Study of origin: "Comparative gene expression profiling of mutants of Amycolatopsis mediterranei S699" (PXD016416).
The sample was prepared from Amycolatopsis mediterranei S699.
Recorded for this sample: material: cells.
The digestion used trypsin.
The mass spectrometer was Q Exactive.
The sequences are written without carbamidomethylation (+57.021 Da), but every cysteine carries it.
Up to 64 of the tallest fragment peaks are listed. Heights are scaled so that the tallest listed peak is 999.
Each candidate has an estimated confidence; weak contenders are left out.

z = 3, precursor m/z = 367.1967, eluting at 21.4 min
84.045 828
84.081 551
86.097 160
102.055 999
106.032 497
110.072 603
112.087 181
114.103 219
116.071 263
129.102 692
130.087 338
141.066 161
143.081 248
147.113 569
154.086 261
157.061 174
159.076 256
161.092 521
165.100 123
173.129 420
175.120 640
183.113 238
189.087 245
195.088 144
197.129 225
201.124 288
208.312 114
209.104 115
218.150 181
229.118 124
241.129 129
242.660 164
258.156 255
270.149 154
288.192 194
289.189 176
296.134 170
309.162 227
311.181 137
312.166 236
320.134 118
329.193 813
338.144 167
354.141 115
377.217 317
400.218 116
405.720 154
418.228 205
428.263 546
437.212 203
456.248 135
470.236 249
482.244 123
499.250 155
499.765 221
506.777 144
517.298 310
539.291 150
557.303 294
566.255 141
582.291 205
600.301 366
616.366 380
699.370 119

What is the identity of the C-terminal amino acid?
Lysine (K)

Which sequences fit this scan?
TSTGHVVEAAK
ID confidence: 0.99

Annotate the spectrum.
{"y1 +K": 147.113, "y2 +A": 218.150, "y3 +A": 289.189, "y4 +E": 418.228, "y5 +V": 517.298, "y6 +V": 616.366, "y7^2 +H": 377.217, "y9^2 +TG": 456.248, "y10^2 +S": 499.765, "b2 +TS": 189.087, "y1-H2O": 129.102, "y1-NH3": 130.087, "y2-NH3": 201.124, "y4-H2O": 400.218, "a2": 161.092, "internal TGH": 296.134, "immonium E-H2O": 84.045, "immonium K-NH3": 84.081, "immonium E": 102.055, "immonium H": 110.072}

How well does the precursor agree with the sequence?
Expected m/z 367.1963; deviation +1.2 ppm.

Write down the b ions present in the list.
b2.

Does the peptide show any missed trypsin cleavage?
Zero missed sites.

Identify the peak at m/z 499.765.
For m/z 499.765, the assignment is y10^2: the last 10 residues (STGHVVEAAK), charge 2+.